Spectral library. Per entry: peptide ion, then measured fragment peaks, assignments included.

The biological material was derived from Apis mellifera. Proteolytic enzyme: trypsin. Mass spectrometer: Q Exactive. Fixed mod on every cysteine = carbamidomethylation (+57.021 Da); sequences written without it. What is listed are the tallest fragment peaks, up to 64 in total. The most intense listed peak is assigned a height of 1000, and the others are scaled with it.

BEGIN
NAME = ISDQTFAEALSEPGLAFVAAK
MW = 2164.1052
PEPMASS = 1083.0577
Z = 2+
|M/Z|Int.|assignment|
|---|---|---|
|110.071|39||
|120.081|113|imm F|
|126.055|42||
|129.102|73|y1-H2O|
|130.086|38|y1-NH3|
|136.076|66||
|138.055|105||
|143.118|39||
|144.065|50||
|147.113|69|y1|
|175.119|48||
|186.076|45||
|197.128|42||
|201.086|50|AE internal|
|201.123|73|b2|
|204.086|65||
|212.103|52||
|218.150|47|y2|
|226.119|47||
|227.102|40|EP internal|
|244.092|86|DQ internal|
|249.122|49|TF internal|
|258.090|46||
|268.165|66|PGL internal|
|289.188|102|y3|
|298.138|106|b3-H2O|
|318.182|42|AFV internal|
|327.129|71||
|331.123|92|SDQ internal|
|333.175|47||
|339.203|121|PGLA internal|
|387.130|134||
|388.256|126|y4|
|414.159|138||
|431.192|67||
|432.174|86|SDQT internal|
|444.207|52|b4|
|458.172|102||
|486.271|124|PGLAF internal|
|506.237|55||
|527.245|54|b5-H2O|
|535.325|140|y5|
|537.269|52||
|561.230|67||
|571.254|63||
|585.336|156|PGLAFV internal|
|606.364|141|y6|
|632.263|75||
|656.375|67||
|674.306|84|b6-H2O|
|873.519|1000|y9|
|945.426|60|b9-H2O|
|963.440|78|b9|
|1002.561|134|y10|
|1089.596|495|y11|
|1202.675|298|y12|
|1273.706|283|y13|
|1387.667|79||
|1396.770|101||
|1402.741|174|y14|
|1414.784|71||
|1473.784|156|y15|
|1539.770|33||
|1620.841|74|y16|
END
Chance of being right: 99%